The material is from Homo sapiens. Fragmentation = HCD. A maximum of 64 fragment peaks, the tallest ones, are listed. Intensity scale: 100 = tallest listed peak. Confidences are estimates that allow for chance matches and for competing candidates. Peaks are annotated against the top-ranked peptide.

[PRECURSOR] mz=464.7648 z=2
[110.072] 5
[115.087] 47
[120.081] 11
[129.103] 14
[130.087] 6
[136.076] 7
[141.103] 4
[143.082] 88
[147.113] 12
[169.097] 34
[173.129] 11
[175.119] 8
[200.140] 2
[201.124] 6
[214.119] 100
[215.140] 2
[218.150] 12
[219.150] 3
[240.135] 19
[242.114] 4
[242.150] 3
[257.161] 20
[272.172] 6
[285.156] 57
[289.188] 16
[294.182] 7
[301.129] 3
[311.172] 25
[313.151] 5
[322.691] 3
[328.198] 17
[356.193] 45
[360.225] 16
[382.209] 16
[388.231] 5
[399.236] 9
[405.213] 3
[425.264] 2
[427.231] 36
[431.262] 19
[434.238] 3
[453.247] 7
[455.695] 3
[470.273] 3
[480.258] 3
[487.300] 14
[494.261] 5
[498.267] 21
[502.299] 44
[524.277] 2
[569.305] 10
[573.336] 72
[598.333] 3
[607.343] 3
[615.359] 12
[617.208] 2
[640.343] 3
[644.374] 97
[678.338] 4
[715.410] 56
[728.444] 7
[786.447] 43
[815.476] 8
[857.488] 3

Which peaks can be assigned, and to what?
147.113 = y1 +K; 218.150 = y2 +A; 289.188 = y3 +A; 360.225 = y4 +A; 431.262 = y5 +A; 502.299 = y6 +A; 573.336 = y7 +A; 644.374 = y8 +A; 322.691 = y8^2; 715.410 = y9 +A; 786.447 = y10 +A; 857.488 = y11 +A; 143.082 = b2 +AA; 214.119 = b3 +A; 285.156 = b4 +A; 356.193 = b5 +A; 427.231 = b6 +A; 498.267 = b7 +A; 569.305 = b8 +A; 640.343 = b9 +A; 129.103 = y1-H2O; 130.087 = y1-NH3; 200.140 = y2-H2O; 201.124 = y2-NH3; 480.258 = b7-H2O; 115.087 = a2; 257.161 = a4; 328.198 = a5; 399.236 = a6; 470.273 = a7

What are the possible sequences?
AAAAAAAAAAAK (firm)

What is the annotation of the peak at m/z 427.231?
Peak at m/z 427.231, assigned b6: the first 6 residues (AAAAAA), charge 1+.

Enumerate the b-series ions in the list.
b2, b3, b4, b5, b6, b7, b8 and b9.